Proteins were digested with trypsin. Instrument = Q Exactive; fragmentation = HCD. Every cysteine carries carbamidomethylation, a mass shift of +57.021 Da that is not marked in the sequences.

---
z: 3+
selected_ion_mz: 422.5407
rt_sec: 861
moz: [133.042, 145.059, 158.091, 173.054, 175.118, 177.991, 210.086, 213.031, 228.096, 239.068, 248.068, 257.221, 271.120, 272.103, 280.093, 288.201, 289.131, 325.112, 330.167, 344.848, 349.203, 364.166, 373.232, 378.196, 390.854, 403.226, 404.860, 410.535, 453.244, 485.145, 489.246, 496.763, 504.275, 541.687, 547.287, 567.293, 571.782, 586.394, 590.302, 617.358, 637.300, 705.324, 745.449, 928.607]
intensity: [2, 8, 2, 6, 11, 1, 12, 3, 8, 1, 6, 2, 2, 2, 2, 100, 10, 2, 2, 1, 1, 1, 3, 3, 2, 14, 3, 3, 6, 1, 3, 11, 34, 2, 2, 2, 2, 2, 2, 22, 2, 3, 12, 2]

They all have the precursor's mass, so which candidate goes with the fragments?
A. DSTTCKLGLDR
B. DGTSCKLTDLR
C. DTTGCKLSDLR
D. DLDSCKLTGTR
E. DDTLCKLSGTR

Final answer: B, DGTSCKLTDLR.

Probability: 0.99
Annotation: 133.042 -> immonium C(cam), 145.059 -> a2, 158.091 -> y1-NH3, 173.054 -> b2, 175.118 -> y1, 248.068 -> internal SC, 288.201 -> y2, 289.131 -> internal CK, 330.167 -> internal LTD, 373.232 -> y6++, 403.226 -> y3, 453.244 -> y7++, 489.246 -> internal SCKL, 496.763 -> y8++, 504.275 -> y4, 547.287 -> y9++, 617.358 -> y5, 745.449 -> y6